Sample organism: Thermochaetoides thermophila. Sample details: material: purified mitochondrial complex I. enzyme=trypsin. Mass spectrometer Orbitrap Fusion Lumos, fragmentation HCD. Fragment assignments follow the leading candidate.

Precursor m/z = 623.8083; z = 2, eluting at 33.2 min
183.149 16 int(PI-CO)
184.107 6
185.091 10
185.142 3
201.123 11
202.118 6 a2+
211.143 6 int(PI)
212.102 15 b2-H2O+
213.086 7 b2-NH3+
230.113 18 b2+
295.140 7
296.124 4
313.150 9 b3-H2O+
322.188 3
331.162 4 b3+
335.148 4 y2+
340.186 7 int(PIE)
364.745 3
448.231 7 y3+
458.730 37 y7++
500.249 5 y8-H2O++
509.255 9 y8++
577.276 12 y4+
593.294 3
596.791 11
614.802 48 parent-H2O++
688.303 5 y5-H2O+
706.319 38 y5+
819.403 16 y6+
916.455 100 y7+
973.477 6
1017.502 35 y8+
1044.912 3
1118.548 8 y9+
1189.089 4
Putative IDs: {"QTTPIEELC[Carbamidomethyl]R": "very strong"}
Mods: carbamidomethylation on C9 | Chemical formula: C51H87N15O19S | Share of listed intensity explained: 85% | Bonds covered: 8 of 9 | Organism: Chaetomium thermophilum